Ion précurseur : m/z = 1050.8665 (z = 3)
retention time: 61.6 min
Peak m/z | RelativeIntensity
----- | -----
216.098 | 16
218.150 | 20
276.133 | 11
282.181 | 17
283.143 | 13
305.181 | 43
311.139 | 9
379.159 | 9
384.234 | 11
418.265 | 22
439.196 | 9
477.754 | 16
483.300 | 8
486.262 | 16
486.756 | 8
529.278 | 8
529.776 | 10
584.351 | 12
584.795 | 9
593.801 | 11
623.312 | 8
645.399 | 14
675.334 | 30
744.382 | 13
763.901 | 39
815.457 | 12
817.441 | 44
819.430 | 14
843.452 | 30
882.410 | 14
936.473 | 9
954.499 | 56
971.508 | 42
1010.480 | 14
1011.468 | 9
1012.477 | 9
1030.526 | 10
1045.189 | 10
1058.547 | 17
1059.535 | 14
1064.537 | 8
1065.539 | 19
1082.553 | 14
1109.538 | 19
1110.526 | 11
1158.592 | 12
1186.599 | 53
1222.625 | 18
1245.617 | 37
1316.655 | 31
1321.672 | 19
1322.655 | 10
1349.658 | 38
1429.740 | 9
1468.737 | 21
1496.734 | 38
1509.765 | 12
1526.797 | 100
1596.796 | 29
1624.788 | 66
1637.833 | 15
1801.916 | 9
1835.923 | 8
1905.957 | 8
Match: LNRVTC(cam)VQSQYFQPLAYQHGDQVLSAK 0.99
Monoisotopic mass: 3149.5717 Da
Explained intensity: 86%
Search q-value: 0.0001
Protein match: Vitellogenin domain-containing protein (DPMN_192633, A0A9D4BFA6)
Organism: Dreissena polymorpha
Measured neutral mass: 3149.578 Da
Order not fixed by the main ion series: L1-R3, G20-D21, Q22-V23, A26-K27
Annotation: 1526.797 [y14]; 1624.788 [b13]; 954.499 [y9]; 1186.599 [b10]; 817.441 [y8]; 305.181 [y3]; 971.508 [b8]; 763.901 [y14++]; 1349.658 [b11]; 1496.734 [b12]; 1245.617 [y11]; 1316.655 [y12]; 843.452 [b7]; 675.334 [b11++]; 1596.796 [a13]; 418.265 [y4]; 1468.737 [a12]; 218.150 [y2]; 1065.539 [y10-NH3]; 1321.672 [a11]; 282.181 [int PLA]; 1058.547 [b9]; 486.262 [b8++]; 477.754 [y9++]; 216.098 [int QS]; 1637.833 [y15-NH3]; 645.399 [y6]; 1082.553 [y10]; 744.382 [b6]; 283.143 [int YF-CO]; 815.457 [a7]; 584.351 [b5]; 1509.765 [y14-NH3]; 593.801 [b10++]; 384.234 [b3]; 276.133 [int FQ]; 529.776 [b9++]; 1045.189 [p-NH3+++]; 1801.916 [y16]; 584.795 [b10-H2O++]; 1429.740 [y13]; 379.159 [int SQY]; 439.196 [int QYF]; 311.139 [int YF]; 483.300 [b4]; 623.312 [y11++]; 1905.957 [b16]; 1064.537 [y10-H2O]

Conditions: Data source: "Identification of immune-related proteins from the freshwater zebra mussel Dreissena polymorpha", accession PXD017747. Biological source: Dreissena polymorpha. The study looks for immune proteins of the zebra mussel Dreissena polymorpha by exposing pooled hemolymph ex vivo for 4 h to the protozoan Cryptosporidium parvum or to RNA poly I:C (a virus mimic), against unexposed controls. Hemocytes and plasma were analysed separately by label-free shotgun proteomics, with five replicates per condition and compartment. Peptides were generated by digestion with trypsin. The instrument used was Q Exactive HF.